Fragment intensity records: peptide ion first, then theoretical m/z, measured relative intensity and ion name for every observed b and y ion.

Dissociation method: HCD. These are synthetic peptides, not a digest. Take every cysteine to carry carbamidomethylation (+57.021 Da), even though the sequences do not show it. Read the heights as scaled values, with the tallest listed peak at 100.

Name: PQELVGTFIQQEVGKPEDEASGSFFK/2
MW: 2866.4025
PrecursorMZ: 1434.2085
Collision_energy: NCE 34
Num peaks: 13
226.119 65 b2
294.181 15 y2
355.161 100 b3
441.250 10 y3
468.245 70 b4
567.314 17 b5
672.335 11 y6
743.372 10 y7
872.415 12 y8
987.442 14 y9
1213.537 55 y11
1398.654 16 y13
1497.722 10 y14

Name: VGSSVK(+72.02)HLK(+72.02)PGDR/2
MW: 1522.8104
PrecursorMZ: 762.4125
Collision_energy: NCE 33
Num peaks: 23
157.097 6 b2
175.119 34 y1
244.129 4 b3
331.161 8 b4
430.230 3 b5
444.220 100 y4
447.743 15 y7++
547.801 21 y8++
597.336 5 y9++
630.346 6 b6
640.852 10 y10++
644.336 47 y5
684.367 10 y11++
712.878 19 y12++
757.420 49 y6
767.405 21 b7
880.489 21 b8
894.479 84 y7
1080.605 35 b9
1094.595 55 y8
1193.664 9 y9
1349.706 4 b12
1424.749 3 y12

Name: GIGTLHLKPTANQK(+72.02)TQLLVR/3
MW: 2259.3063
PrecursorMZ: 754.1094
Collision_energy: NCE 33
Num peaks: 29
171.113 19 b2
175.119 27 y1
228.134 12 b3
274.187 11 y2
329.182 15 b4
387.271 20 y3
442.266 5 b5
500.355 21 y4
579.325 12 b6
602.346 6 b12++
628.414 24 y5
666.375 4 b13++
692.409 24 b7
720.912 12 y12++
729.462 100 y6
784.960 12 y13++
820.504 13 b8
841.502 7 y14++
910.031 10 y15++
929.578 55 y7
966.573 7 y16++
1045.608 7 y18++
1057.636 28 y8
1089.641 11 b11
1171.679 19 y9
1203.684 7 b12
1242.716 8 y10
1331.743 12 b13
1440.817 35 y12

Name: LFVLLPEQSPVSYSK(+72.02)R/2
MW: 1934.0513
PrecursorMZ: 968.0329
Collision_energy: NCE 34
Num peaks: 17
175.119 12 y1
261.160 39 b2
360.228 47 b3
375.235 1 y2
462.267 2 y3
473.312 13 b4
586.396 1 b5
625.330 2 y4
675.338 5 y11++
712.362 5 y5
908.484 12 y7
995.516 10 y8
1123.574 9 y9
1252.617 3 y10
1349.670 100 y11
1462.754 12 y12
1575.838 4 y13

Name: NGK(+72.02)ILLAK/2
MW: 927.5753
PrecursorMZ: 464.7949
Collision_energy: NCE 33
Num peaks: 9
147.113 100 y1
172.072 7 b2
218.150 28 y2
331.234 23 y3
356.224 5 b6++
372.188 26 b3
444.318 25 y4
557.402 36 y5
814.540 7 y7

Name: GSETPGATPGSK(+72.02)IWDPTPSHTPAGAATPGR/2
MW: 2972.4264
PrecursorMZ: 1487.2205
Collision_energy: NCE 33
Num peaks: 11
175.119 15 y1
329.193 32 y3
375.151 9 b4
600.262 11 b7
629.337 11 y7
701.310 19 b8
797.426 76 y9
898.474 23 y10
1137.069 15 y22++
1219.618 35 y13
1417.718 100 y15

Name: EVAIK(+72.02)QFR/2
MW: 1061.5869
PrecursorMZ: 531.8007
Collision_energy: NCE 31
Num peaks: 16
175.119 29 y1
229.118 24 b2
300.155 15 b3
322.187 16 y2
325.685 10 y4++
382.227 21 y5++
413.239 3 b4
417.745 8 y6++
444.745 1 b7++
450.246 39 y3
467.279 1 y7++
613.356 1 b5
650.362 100 y4
763.446 41 y5
834.483 86 y6
933.552 1 y7

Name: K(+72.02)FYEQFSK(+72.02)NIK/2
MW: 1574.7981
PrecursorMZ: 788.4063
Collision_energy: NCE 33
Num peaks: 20
147.113 13 y1
260.197 8 y2
348.192 64 b2
374.240 27 y3
404.732 1 y6++
511.255 48 b3
533.282 2 y8++
574.356 24 y4
614.814 1 y9++
640.298 8 b4
661.388 46 y5
768.356 4 b5
808.456 48 y6
915.425 3 b6
936.515 31 y7
1002.457 3 b7
1065.557 50 y8
1228.621 100 y9
1316.616 1 b9
1375.689 27 y10

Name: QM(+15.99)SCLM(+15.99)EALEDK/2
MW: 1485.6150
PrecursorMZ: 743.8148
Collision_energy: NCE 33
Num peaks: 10
147.113 82 y1
262.140 100 y2
276.101 22 b2
363.133 25 b3
391.182 54 y3
504.266 57 y4
575.304 64 y5
704.346 34 y6
851.382 59 y7
964.466 37 y8

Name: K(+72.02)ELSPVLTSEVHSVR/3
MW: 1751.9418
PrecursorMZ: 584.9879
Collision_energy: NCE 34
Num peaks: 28
175.119 60 y1
249.643 5 y4++
274.187 7 y2
299.177 7 y5++
330.166 60 b2
361.219 24 y3
407.214 9 y7++
443.250 33 b3
457.738 13 y8++
470.771 4 b8++
498.278 34 y4
514.280 19 y9++
514.287 19 b9++
530.282 24 b4
597.347 33 y5
612.341 43 y11++
627.335 6 b5
655.857 15 y12++
712.399 4 y13++
726.389 44 y6
726.403 44 b6
813.421 79 y7
914.469 100 y8
1027.553 80 y9
1027.567 80 b9
1126.621 15 y10
1223.674 11 y11
1310.706 4 y12

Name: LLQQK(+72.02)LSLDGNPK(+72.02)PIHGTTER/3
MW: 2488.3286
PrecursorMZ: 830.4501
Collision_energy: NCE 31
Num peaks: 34
175.119 32 y1
227.175 18 b2
350.672 14 y6++
355.234 16 b3
405.209 4 y3
442.266 1 b7++
455.741 9 y8++
483.293 4 b4
506.257 2 y4
555.799 4 y9++
563.278 25 y5
604.325 43 y10++
661.347 1 y11++
683.409 8 b5
689.857 11 y12++
700.337 20 y6
747.371 8 y13++
796.493 4 b6
803.913 8 y14++
847.429 32 y15++
883.525 4 b7
903.971 28 y16++
910.474 100 y8
996.609 2 b8
1004.029 7 y17++
1068.058 5 y18++
1110.590 1 y9
1111.636 3 b9
1132.088 1 y19++
1207.643 26 y10
1282.700 1 b11
1321.686 1 y11
1378.707 10 y12
1493.734 2 y13

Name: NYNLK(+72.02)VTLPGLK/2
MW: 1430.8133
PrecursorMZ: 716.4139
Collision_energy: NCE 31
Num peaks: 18
147.113 19 y1
260.197 4 y2
278.114 68 b2
392.156 25 b3
414.271 100 y4
453.240 2 b7++
464.297 3 y8++
505.241 14 b4
520.839 3 y9++
527.355 11 y5
577.861 2 y10++
628.403 38 y6
643.361 1 b11++
727.471 34 y7
804.425 1 b6
927.587 31 y8
1040.671 20 y9
1154.714 20 y10

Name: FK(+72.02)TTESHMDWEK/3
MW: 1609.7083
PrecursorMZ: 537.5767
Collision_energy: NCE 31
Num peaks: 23
147.113 98 y1
276.155 15 y2
348.192 36 b2
423.184 23 y6++
449.239 12 b3
452.214 2 b7++
462.235 28 y3
466.700 24 y7++
517.734 1 b8++
531.221 13 y8++
575.248 6 b9++
577.262 15 y4
581.745 28 y9++
632.269 100 y10++
708.302 38 y5
732.327 31 y11++
766.362 1 b6
845.361 23 y6
903.421 2 b7
932.393 31 y7
1061.436 12 y8
1149.488 3 b9
1162.483 13 y9